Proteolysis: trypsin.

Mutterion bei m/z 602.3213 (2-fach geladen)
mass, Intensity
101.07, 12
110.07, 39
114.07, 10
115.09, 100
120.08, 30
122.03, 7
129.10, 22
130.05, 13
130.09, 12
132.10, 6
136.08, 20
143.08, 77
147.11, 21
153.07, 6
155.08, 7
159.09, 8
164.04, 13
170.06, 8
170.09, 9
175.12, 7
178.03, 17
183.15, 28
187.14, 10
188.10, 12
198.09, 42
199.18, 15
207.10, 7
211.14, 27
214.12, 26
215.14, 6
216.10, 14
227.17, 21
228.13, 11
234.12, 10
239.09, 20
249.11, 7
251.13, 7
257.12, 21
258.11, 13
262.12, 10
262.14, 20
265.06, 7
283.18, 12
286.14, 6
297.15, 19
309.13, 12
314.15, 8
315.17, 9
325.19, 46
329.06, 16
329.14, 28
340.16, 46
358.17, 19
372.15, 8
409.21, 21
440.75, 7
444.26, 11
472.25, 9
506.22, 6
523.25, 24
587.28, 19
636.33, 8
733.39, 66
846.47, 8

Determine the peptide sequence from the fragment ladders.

The precursor m/z of 602.3213 at charge 2+ translates to a neutral mass of 1202.628 Da.

From the C-terminus, the y series, with water plus one proton (19.018) as its origin:
y1 147.11: +128.09 = K
y2 262.14: +115.03 = D
y3 409.21: +147.07 = F
y4 523.25: +114.04 = N
y5 636.33: +113.08 = L/I
y6 733.39: +97.06 = P
y7 846.47: +113.08 = L/I
Mass difference, last y ion to MH+: 357.17 = a stretch of undetermined residues

b fragments, read from the N-terminus, starting with one proton (1.007):
b ion 143.08: +142.07 = a mass that would fit A + A
b ion 257.12: +114.04 = N
b ion 358.17: +101.05 = T

Together the steps give [142.07]NTLPLNFDK, with each open stretch written as its mass. I and L are not distinguished.

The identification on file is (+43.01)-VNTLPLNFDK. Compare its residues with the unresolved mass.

(+43.01)-V accounts for the 142.07 gap (calc. 142.074).
Total: 1202.630 Da calculated, 1202.628 Da from the precursor.

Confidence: high, 90%
Labelled peaks:
y1	147.11
y2	262.14
y3	409.21
y4	523.25
y5	636.33
y6	733.39
y7	846.47
b1	143.08
b2	257.12
b3	358.17
y1-H2O	129.10
y1-NH3	130.09
y4-NH3	506.22
b3-H2O	340.16
a1	115.09
internal-LP-CO	183.15
internal-TL-CO	187.14
internal-NT-CO	188.10
internal-NT-H2O	198.09
internal-LP	211.14
internal-TL	215.14
internal-NT	216.10
internal-LN	228.13
internal-NF-CO	234.12
internal-NF	262.12
internal-PLN	325.19
internal-PLNF	472.25
internal-PLNFD	587.28
immonium F	120.08